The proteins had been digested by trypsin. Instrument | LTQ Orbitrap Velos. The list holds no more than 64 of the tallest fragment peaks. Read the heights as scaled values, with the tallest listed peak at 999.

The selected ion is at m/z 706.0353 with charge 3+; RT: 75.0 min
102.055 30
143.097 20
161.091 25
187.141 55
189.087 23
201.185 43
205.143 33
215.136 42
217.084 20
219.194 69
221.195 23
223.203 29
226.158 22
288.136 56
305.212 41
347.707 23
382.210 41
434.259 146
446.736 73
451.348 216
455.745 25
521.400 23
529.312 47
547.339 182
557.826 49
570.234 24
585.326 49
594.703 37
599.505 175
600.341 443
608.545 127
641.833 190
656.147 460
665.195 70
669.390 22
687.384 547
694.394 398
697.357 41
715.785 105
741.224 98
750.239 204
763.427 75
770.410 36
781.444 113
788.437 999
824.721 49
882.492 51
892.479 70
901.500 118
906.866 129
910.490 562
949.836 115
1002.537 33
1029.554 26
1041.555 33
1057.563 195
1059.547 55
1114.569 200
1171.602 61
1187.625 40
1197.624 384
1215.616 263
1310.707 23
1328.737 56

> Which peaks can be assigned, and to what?
226.158 y1++, 600.341 y2+, 901.500 y5+, 1002.537 y6+, 1059.547 y7+, 434.259 b1+, 547.339 b2+, 694.394 b3+, 781.444 b4+, 910.490 b5+, 1057.563 b6+, 1114.569 b7+, 1215.616 b8+, 1328.737 b9+, 770.410 y4-H2O+, 1041.555 y7-H2O+, 529.312 b2-H2O+, 763.427 b4-H2O+, 892.479 b5-H2O+, 1197.624 b8-H2O+, 1310.707 b9-H2O+, 882.492 a5+, 1029.554 a6+, 1187.625 a8+, 102.055 Imm-E, 305.212 tag ion

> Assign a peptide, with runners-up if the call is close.
(+304.21)-ELFSEFGTITSC(+45.99)K(+304.21)
Conf.: almost certain

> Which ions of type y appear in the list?
y1, y2, y5, y6 and y7.

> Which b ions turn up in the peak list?
b1, b2, b3, b4, b5, b6, b7, b8 and b9.

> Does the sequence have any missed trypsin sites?
None were missed.